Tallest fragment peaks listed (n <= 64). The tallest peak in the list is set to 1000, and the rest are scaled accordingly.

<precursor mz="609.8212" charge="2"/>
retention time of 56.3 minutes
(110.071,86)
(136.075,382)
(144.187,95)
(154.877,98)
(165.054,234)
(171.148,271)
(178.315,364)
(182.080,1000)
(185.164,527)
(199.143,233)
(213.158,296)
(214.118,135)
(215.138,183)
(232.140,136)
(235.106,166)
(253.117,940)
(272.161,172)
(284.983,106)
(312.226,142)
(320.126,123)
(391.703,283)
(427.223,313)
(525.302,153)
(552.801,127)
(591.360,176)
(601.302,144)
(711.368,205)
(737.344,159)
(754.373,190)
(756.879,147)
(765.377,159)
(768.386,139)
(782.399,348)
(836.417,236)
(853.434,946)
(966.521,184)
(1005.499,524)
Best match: VVNEPTAAAIAY
Assignment confidence: 80%
Alternative assignments: VVNEPTAAALAY - 20%
Neutral mass: 1217.628 Da
Assigned peaks, assuming the first: 136.075 is imm Y, 171.148 is a(2), 182.080 is y(1), 199.143 is b(2), 214.118 is internal VN, 235.106 is y(2)-H2O, 253.117 is y(2), 525.302 is internal PTAAAI, 601.302 is p-NH3^2+, 711.368 is b(7), 765.377 is b(8)-NH3, 782.399 is b(8), 836.417 is b(9)-NH3, 853.434 is b(9), 966.521 is b(10)

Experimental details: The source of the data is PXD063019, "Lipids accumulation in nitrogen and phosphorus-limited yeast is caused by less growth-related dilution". The study covers Yarrowia lipolytica and Rhodotorula toruloides. Sample conditions: strain: IFO0880; material: cells; method: label-free data-dependent acquisition, Orbitrap Fusion Lumos. The protease here was trypsin. Fragmentation method: HCD.